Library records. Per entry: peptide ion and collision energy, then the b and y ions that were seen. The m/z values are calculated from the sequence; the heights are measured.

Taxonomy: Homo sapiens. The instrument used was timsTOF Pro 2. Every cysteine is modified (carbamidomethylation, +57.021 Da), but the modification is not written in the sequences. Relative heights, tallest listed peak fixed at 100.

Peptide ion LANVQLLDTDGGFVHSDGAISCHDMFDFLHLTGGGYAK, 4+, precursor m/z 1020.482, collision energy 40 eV
(1083.568) 40 [b10]; (1016.552) 60 [y10];
(867.493) 68 [b8]; (752.466) 69 [b7];
(713.362) 54 [y13^2]; (639.382) 100 [b6];
(582.314) 88 [y11^2]; (526.298) 61 [b5];
(398.240) 70 [b4]; (299.171) 32 [b3]

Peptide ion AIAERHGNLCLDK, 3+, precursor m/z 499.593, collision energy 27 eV
(956.462) 11 [y8]; (849.433) 19 [b8];
(819.403) 23 [y7]; (735.390) 20 [b7];
(713.367) 20 [y12^2]; (675.833) 20 [b12^2];
(656.825) 100 [y11^2]; (648.339) 12 [y5];
(621.306) 24 [y10^2]; (556.785) 20 [y9^2];
(541.309) 11 [b5]; (535.254) 22 [y4];
(478.735) 44 [y8^2]; (381.694) 24 [y6^2];
(375.224) 14 [y3]; (368.198) 23 [b7^2];
(262.140) 9 [y2]

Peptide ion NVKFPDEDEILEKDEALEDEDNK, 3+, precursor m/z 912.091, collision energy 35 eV
(1261.077) 55 [y21^2]; (1237.558) 47 [b21^2];
(1197.029) 34 [y20^2]; (1123.495) 32 [y19^2];
(1115.524) 34 [b19^2]; (993.489) 93 [b17^2];
(936.947) 43 [b16^2]; (830.899) 57 [y14^2];
(749.295) 52 [y6]; (701.362) 54 [b6];
(537.741) 100 [b9^2]; (489.282) 14 [b4]

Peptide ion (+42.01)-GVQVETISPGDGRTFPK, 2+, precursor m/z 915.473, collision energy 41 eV
(1404.712) 16 [y13]; (1061.537) 100 [y10];
(974.505) 69 [y9]; (877.453) 82 [y8];
(856.441) 48 [b8]; (705.404) 50 [y6];
(656.325) 59 [b6]; (555.277) 80 [b5];
(426.235) 97 [b4]; (327.166) 52 [b3]